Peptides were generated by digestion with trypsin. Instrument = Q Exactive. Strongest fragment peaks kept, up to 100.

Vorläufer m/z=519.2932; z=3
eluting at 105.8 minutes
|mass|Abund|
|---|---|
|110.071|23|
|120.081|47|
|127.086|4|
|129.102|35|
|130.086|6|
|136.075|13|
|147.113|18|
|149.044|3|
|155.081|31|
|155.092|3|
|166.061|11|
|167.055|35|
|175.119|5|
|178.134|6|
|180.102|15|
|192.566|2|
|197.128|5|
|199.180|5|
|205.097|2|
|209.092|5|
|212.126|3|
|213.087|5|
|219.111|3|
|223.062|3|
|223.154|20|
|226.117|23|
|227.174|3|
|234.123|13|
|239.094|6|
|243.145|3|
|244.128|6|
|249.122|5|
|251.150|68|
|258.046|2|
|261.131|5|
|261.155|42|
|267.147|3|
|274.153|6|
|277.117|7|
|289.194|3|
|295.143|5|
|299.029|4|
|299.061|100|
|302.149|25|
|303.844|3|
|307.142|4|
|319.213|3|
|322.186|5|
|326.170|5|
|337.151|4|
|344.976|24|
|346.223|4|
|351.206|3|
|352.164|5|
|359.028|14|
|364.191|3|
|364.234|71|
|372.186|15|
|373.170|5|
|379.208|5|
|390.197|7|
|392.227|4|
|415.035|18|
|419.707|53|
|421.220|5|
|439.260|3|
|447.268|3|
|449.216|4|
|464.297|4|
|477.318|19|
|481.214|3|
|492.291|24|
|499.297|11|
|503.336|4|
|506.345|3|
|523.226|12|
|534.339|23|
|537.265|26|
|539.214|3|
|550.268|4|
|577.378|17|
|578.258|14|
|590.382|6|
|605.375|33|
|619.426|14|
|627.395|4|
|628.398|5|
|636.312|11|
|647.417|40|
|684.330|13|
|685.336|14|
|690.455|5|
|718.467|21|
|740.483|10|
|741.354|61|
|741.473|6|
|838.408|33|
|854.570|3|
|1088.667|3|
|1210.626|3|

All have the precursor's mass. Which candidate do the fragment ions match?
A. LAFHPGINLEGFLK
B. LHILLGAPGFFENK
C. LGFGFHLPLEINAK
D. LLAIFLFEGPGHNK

Answer: B
Matches among the b and y ions: 1 for A, 12 for B, 1 for C and 3 for D.

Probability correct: 98%
Annotation: 110.071 -> immonium H | 120.081 -> immonium F | 127.086 -> int(PG-CO) | 129.102 -> y1-H2O | 130.086 -> y1-NH3 | 147.113 -> y1 | 155.081 -> int(PG) | 199.180 -> int(IL-CO) | 205.097 -> int(GF) | 223.154 -> a2 | 226.117 -> int(GAP) | 227.174 -> int(IL) | 243.145 -> y2-H2O | 244.128 -> y2-NH3 | 249.122 -> int(FE-CO) | 251.150 -> b2 | 261.155 -> y2 | 267.147 -> int(FF-CO) | 277.117 -> int(FE) | 295.143 -> int(FF) | 302.149 -> int(PGF) | 346.223 -> b3-H2O | 352.164 -> int(GFF) | 364.234 -> b3 | 372.186 -> y3-H2O | 373.170 -> y3-NH3 | 390.197 -> y3 | 419.707 -> y7++ | 449.216 -> int(PGFF) | 477.318 -> b4 | 537.265 -> y4 | 578.258 -> int(PGFFE) | 619.426 -> a6 | 647.417 -> b6 | 684.330 -> y5 | 741.354 -> y6 | 838.408 -> y7